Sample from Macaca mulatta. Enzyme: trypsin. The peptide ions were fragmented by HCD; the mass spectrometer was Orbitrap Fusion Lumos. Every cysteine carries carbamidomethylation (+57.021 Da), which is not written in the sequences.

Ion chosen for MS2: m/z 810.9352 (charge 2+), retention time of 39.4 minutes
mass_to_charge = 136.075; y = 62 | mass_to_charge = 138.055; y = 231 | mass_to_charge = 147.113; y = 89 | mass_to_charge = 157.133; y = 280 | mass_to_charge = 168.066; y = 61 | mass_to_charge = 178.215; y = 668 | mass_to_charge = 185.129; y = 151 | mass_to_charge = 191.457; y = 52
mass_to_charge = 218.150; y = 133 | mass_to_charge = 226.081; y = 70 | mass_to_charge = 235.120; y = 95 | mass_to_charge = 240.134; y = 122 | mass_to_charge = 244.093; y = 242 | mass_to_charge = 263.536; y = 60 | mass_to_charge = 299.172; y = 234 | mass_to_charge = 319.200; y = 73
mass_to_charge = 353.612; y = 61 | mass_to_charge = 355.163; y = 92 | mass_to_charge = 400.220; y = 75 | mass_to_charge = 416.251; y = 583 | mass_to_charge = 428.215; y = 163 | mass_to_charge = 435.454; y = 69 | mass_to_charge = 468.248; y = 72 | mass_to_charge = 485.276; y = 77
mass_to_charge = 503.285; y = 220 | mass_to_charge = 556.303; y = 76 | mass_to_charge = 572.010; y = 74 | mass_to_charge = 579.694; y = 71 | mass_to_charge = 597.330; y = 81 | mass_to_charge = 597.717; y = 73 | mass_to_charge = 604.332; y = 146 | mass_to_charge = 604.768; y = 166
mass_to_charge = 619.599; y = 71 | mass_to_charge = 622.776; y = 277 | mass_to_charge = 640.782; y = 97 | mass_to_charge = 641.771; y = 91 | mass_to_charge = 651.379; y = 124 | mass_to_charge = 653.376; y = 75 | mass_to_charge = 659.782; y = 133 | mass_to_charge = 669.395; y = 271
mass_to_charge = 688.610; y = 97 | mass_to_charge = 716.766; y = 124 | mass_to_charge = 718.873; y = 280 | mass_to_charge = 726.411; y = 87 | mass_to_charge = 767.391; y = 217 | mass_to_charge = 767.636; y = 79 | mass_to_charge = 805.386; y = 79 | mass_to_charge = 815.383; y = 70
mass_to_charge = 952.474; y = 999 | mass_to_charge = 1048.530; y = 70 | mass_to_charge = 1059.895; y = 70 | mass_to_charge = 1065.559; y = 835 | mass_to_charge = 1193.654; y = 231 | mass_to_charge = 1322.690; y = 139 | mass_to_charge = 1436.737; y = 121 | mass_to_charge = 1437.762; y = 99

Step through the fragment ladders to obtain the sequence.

Precursor neutral mass is 1619.856 Da (m/z 810.9352, charge state 2+).

From the C-terminus, the y series, with water plus one proton (19.018) as its origin:
y1 147.113: +128.095 = K
y2 218.150: +71.037 = A
y3 319.200: +101.050 = T
y4 416.251: +97.051 = P
y5 503.285: +87.034 = S
y6 604.332: +101.047 = T
y7 767.391: +163.059 = Y
y9 952.474: +185.083 = maybe A + N, or G + Q; order not shown
y10 1065.559: +113.085 = L/I
y11 1193.654: +128.095 = K
y12 1322.690: +129.036 = E
y13 1436.737: +114.047 = N
Delta mass, final y ion to intact peptide (MH+): 184.13 = maybe A + L/I; order not shown

The b series goes from the N-terminus, and its starting value is a proton (1.007):
b2 185.129: +184.122 = maybe A + L/I; order not shown
b3 299.172: +114.043 = N
b4 428.215: +129.043 = E
b6 669.395: +241.180 = maybe K + L/I; order not shown
b7 726.411: +57.016 = G

b 726.411 plus y 767.391 differs from the neutral mass plus two protons by 128.07 = Q

That gives {184.122}NEKLGQYTSPTAK; these steps do not settle the rest. I and L are not distinguished.

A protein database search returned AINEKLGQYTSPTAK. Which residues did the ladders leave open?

Gap 184.122 -> AI (184.121)
Its calculated mass is 1619.852 Da, and the precursor gives 1619.856.

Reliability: 99%
Identified fragments:
- 147.113: y(1)+
- 218.150: y(2)+
- 319.200: y(3)+
- 416.251: y(4)+
- 503.285: y(5)+
- 604.332: y(6)+
- 767.391: y(7)+
- 952.474: y(9)+
- 1065.559: y(10)+
- 1193.654: y(11)+
- 597.330: y(11)++
- 1322.690: y(12)+
- 1436.737: y(13)+
- 718.873: y(13)++
- 185.129: b(2)+
- 299.172: b(3)+
- 428.215: b(4)+
- 669.395: b(6)+
- 726.411: b(7)+
- 485.276: y(5)-H2O+
- 1048.530: y(10)-NH3+
- 651.379: b(6)-H2O+
- 157.133: a(2)+
- 400.220: a(4)+
- 226.081: int(NE-H2O)
- 244.093: int(NE)
- 136.075: immonium Y